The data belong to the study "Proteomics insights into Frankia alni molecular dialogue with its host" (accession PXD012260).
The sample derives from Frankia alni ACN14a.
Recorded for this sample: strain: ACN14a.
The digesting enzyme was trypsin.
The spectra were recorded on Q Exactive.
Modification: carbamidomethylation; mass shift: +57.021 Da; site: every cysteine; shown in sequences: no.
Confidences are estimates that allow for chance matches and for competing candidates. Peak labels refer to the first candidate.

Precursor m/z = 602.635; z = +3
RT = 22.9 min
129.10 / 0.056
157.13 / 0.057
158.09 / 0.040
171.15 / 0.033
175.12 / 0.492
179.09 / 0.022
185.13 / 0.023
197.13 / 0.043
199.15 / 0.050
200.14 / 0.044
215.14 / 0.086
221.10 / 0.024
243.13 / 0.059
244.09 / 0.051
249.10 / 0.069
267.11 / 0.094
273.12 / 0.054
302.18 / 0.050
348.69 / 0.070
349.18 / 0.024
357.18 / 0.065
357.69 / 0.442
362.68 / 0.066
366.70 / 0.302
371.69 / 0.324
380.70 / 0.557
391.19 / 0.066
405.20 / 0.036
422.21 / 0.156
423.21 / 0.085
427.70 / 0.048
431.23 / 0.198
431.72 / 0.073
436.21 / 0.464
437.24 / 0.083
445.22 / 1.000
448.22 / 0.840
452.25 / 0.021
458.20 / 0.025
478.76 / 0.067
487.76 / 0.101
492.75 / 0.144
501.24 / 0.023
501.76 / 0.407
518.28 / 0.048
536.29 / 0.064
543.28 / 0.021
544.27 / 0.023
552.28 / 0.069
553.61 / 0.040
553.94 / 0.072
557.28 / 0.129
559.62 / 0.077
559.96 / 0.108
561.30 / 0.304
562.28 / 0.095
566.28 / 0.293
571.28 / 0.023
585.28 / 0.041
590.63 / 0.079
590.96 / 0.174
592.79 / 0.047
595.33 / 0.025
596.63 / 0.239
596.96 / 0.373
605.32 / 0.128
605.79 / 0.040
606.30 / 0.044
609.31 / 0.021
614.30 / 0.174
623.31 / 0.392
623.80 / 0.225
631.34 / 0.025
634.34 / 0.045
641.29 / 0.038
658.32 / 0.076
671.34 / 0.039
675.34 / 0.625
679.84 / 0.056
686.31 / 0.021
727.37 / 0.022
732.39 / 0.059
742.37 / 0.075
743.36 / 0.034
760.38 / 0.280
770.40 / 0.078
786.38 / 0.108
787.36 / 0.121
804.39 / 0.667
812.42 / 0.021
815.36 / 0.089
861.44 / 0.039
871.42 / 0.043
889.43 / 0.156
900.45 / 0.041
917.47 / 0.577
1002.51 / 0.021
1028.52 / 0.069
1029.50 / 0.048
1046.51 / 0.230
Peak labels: y1 +R 175.12 | y3 +TD 391.19 | y4 +G 448.22 | y5 +I 561.30 | y6 +N 675.34 | y7 +E 804.39 | y8 +L 917.47 | y9 +E 1046.51 | y13²⁺ 770.40 | y14³⁺ +H 559.62 | b2 +EH 267.11 | b3 +R 423.21 | b4 +L 536.29 | b6 +SH 760.38 | b6²⁺ 380.70 | b7 +E 889.43 | b7²⁺ 445.22 | b8 +L 1002.51 | b8²⁺ 501.76 | b9²⁺ +E 566.28 | b11²⁺ +NI 679.84 | y1-NH3 158.09 | y2-NH3 273.12 | y5-H2O 543.28 | y5-NH3 544.27 | y7-H2O 786.38 | y7-NH3 787.36 | y8-NH3 900.45 | b2-H2O 249.10 | b3-H2O 405.20 | b4-H2O 518.28 | b5-H2O 605.32 | b5-NH3 606.30 | b6-H2O 742.37 | b6-NH3 743.36 | b6-H2O²⁺ 371.69 | b7-H2O 871.42 | b7-H2O²⁺ 436.21 | b8-H2O²⁺ 492.75 | b9-H2O²⁺ 557.28 | b10-H2O²⁺ 614.30 | a6 732.39 | a7 861.44 | p-H2O³⁺ 596.63 | p-NH3³⁺ 596.96 | internal-EL-CO 215.14 | internal-EL 243.13 | internal-EN 244.09 | internal-LEN 357.18 | y14³⁺ 13C 559.96
Shortlist:
#1 EHRLSHELENIGTDR - 99%
Modifications: none
Molecular formula: C74H120N26O27
Calculated mass: 1804.8816 Da
Intensity explained: 72%
Bond coverage: 12 of 14
Protein's organism: Frankia alni
Precursor neutral mass: 1804.883 Da